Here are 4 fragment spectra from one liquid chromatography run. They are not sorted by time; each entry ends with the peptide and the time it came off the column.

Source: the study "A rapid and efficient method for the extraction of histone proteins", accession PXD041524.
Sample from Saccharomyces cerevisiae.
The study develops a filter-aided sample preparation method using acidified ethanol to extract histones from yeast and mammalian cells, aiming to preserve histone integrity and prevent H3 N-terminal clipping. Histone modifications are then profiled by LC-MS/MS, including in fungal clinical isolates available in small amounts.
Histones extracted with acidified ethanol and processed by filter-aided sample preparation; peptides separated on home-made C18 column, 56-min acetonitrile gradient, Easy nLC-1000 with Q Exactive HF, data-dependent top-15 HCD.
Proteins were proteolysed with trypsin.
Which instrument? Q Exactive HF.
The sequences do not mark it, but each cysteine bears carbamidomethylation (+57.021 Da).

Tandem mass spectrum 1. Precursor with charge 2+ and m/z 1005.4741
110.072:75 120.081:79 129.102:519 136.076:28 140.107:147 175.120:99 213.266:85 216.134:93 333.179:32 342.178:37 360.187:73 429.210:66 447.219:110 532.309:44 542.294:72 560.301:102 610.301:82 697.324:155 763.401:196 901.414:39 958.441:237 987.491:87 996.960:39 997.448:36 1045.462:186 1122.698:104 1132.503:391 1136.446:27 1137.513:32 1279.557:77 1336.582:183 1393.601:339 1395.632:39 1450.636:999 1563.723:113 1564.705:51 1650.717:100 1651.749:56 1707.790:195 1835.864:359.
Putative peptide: SSKGSLGGGFSSGGFSGGSFSR (confidence 99%)
Annotated peaks: 120.081 -> imm(F); 175.120 -> y1; 216.134 -> SK internal; 342.178 -> b4-H2O; 360.187 -> b4; 429.210 -> b5-H2O; 447.219 -> b5; 532.309 -> a6; 542.294 -> b6-H2O; 560.301 -> b6; 610.301 -> y6; 697.324 -> y7; 901.414 -> y9; 958.441 -> y10; 996.960 -> precursor-NH3^2+; 1045.462 -> y11; 1132.503 -> y12; 1279.557 -> y13; 1336.582 -> y14; 1393.601 -> y15; 1450.636 -> y16; 1563.723 -> y17; 1707.790 -> y19; 1835.864 -> y20
tR = 43.9 min

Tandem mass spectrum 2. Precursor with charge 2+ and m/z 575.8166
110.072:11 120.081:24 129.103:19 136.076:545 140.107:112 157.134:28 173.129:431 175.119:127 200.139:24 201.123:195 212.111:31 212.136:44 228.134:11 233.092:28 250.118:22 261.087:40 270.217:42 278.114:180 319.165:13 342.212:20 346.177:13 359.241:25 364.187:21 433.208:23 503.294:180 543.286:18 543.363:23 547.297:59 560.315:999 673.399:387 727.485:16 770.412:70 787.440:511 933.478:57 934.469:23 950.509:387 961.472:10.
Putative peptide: SLYNLGGSK(prop)R (confidence 90%)
Annotated peaks: 136.076 -> imm(Y); 173.129 -> a2; 175.119 -> y1; 200.139 -> NL-CO internal; 201.123 -> b2; 228.134 -> NL internal; 250.118 -> YN-CO internal; 278.114 -> YN internal; 342.212 -> y2-NH3; 346.177 -> b3-H2O; 359.241 -> y2; 364.187 -> b3; 503.294 -> y4; 543.286 -> y5-NH3; 560.315 -> y5; 673.399 -> y6; 770.412 -> y7-NH3; 787.440 -> y7; 933.478 -> y8-NH3; 950.509 -> y8
tR = 42.5 min

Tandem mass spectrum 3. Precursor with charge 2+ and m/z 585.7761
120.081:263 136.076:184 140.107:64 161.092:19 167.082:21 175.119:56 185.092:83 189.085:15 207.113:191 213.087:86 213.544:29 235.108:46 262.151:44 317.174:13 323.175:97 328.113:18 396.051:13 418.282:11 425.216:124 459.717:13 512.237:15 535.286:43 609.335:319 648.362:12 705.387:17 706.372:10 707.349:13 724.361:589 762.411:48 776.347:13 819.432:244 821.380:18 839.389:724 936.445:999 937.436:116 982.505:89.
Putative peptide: FSPDDK(prop)YSR (confidence 90%)
Annotated peaks: 120.081 -> imm(F); 136.076 -> imm(Y); 167.082 -> SP-H2O internal; 175.119 -> y1; 185.092 -> SP internal; 207.113 -> a2; 213.087 -> PD internal; 235.108 -> b2; 262.151 -> y2; 328.113 -> PDD internal; 425.216 -> y3; 459.717 -> y7-H2O^2+; 512.237 -> y8^2+; 609.335 -> y4; 724.361 -> y5; 821.380 -> y6-H2O; 839.389 -> y6; 936.445 -> y7
tR = 34.4 min

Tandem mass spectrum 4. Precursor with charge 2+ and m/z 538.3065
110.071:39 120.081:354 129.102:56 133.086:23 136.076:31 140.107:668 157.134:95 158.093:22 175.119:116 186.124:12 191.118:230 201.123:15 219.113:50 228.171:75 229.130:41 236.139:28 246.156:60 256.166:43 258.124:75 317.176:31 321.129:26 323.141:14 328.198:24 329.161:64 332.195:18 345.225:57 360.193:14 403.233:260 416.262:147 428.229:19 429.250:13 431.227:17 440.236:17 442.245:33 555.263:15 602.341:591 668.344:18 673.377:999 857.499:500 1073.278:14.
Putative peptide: AFK(prop)AWAVAR (confidence 90%)
Annotated peaks: 120.081 -> imm(F); 158.093 -> y1-NH3; 175.119 -> y1; 191.118 -> a2; 219.113 -> b2; 228.171 -> K(prop)A-CO internal; 229.130 -> y2-NH3; 246.156 -> y2; 256.166 -> K(prop)A internal; 258.124 -> AW internal; 328.198 -> y3-NH3; 329.161 -> AWA internal; 332.195 -> FK(prop) internal; 345.225 -> y3; 403.233 -> b3; 416.262 -> y4; 428.229 -> AWAV internal; 429.250 -> y7^2+; 442.245 -> b8-H2O^2+; 602.341 -> y5; 673.377 -> y6; 857.499 -> y7
tR = 50.3 min